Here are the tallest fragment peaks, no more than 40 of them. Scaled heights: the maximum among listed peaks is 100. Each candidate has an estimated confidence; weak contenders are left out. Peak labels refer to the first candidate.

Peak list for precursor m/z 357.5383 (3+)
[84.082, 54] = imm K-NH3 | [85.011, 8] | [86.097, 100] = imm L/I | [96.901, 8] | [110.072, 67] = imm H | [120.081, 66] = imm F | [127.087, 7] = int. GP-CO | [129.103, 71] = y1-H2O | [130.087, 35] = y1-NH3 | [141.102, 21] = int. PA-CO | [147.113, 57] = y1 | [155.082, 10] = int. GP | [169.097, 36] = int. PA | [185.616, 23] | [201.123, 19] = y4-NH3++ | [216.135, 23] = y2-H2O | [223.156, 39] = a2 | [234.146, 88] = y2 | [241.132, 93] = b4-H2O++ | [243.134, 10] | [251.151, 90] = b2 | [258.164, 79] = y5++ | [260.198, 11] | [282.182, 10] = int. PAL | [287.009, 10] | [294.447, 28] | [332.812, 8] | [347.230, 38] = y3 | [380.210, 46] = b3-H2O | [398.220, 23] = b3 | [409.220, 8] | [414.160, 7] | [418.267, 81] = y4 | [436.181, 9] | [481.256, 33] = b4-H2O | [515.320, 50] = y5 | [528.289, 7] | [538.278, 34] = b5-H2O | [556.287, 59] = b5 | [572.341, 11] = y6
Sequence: HLFTGPALSK
Posterior probability: 99%
PTMs: none
Elemental formula: C50H79N13O13
Theoretical neutral mass: 1069.5920 Da
Error: +1.0 ppm
Matched intensity: 91%
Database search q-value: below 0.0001
Protein match: Fumarylacetoacetase (Fah, P35505)
Organism: Mus musculus
Neutral mass: 1069.593 Da

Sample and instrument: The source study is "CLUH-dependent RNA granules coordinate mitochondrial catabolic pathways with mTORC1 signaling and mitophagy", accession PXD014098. organism=Mus musculus. Sample conditions: material: primary hepatocytes; genotype: liver-specific Cluh knockout. Cleaved with trypsin. The spectra come from Q Exactive, and fragmentation was by HCD.